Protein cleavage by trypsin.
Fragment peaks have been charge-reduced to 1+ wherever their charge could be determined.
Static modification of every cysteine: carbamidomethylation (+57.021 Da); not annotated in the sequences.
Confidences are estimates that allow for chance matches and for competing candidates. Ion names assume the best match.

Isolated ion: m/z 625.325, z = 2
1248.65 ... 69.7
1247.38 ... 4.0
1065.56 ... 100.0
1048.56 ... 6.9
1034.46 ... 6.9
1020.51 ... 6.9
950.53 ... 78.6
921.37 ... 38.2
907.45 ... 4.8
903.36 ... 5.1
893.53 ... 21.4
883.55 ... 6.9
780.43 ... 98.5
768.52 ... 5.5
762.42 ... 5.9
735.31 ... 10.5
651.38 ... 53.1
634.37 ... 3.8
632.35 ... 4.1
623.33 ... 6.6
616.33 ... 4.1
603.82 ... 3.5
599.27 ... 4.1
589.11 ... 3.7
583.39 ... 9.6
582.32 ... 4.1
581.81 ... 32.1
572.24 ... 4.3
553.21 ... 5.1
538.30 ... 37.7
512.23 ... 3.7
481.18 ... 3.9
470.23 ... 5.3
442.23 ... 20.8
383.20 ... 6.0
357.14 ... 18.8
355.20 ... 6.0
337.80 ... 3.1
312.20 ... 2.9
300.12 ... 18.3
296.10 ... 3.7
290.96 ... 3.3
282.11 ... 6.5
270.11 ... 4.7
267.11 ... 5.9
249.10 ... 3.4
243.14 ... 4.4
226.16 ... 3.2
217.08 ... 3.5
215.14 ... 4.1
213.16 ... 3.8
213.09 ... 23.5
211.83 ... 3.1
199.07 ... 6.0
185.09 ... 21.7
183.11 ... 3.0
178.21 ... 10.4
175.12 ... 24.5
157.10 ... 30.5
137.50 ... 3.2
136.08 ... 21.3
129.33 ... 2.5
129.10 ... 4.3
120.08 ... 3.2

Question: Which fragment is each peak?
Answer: 175.12 y1 +R, 538.30 y4 +SYI, 651.38 y5 +I, 780.43 y6 +E, 950.53 y8 +GL, 1065.56 y9 +D, 581.81 y10^2 +P, 185.09 b2 +SP, 300.12 b3 +D, 357.14 b4 +G, 470.23 b5 +L, 599.27 b6 +E, 762.42 y6-H2O, 282.11 b3-H2O, 157.10 a2, 442.23 a5, 616.33 precursor-H2O^2, 213.09 internal-PD, 215.14 internal-LE-CO, 243.14 internal-LE, 270.11 internal-PDG, 512.23 internal-PDGLE, 136.08 imm Y

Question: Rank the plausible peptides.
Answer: SPDGLEISYIR
Confidence: 99%
Could also be: none close

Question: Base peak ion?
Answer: The peak at m/z 1065.56 is the ion y9, which here means the last 9 residues (DGLEISYIR), charge 1+.

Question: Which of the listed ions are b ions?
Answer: b2, b3, b4, b5 and b6.

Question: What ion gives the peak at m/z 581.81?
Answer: The peak at m/z 581.81 is the ion y10^2, which here means the last 10 residues (PDGLEISYIR), charge 2+.

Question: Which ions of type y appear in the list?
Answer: y1, y4, y5, y6, y8, y9 and y10.